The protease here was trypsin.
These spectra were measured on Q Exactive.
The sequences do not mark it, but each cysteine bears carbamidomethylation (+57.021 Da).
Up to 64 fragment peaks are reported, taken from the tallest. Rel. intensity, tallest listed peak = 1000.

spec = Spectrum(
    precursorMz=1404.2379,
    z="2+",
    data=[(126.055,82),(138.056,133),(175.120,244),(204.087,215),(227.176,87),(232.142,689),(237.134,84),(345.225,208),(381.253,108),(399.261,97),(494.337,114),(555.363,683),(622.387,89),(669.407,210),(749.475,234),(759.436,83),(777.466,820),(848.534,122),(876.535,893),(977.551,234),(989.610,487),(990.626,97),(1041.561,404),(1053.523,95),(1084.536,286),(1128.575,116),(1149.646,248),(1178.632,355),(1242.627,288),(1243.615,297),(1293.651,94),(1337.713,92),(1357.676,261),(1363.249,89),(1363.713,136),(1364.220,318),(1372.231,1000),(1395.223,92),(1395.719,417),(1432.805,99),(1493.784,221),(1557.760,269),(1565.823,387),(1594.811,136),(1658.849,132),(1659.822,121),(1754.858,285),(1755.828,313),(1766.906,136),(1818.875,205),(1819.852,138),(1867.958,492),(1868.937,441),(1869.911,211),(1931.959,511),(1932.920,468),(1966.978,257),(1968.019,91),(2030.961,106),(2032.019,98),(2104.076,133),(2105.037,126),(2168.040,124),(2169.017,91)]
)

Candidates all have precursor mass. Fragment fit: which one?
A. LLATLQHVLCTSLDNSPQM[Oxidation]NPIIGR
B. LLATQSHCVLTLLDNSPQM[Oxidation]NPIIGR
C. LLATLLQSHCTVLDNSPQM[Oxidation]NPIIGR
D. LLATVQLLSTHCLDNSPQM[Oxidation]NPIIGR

(A)

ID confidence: 99%
Assigned peaks:
y1: 175.120
b2: 227.176
y2: 232.142
internal-HV: 237.134
y3: 345.225
b4-H2O: 381.253
b4: 399.261
b5-H2O: 494.337
y5: 555.363
b6-H2O: 622.387
y6: 669.407
b7: 777.466
a8: 848.534
b8: 876.535
y9-CH4SO: 977.551
b9: 989.610
y9: 1041.561
y19^2: 1084.536
y10: 1128.575
b10: 1149.646
y11-CH4SO: 1178.632
y11: 1242.627
y12-CH4SO: 1293.651
b12: 1337.713
y12: 1357.676
precursor-CH4SO^2: 1372.231
precursor-H2O^2: 1395.223
precursor-NH3^2: 1395.719
b13-H2O: 1432.805
y14-CH4SO: 1493.784
y14: 1557.760
b14: 1565.823
y15: 1658.849
y16-CH4SO: 1754.858
b16: 1766.906
y16: 1818.875
y17: 1931.959
y18: 2030.961
y19-CH4SO: 2104.076
y19: 2168.040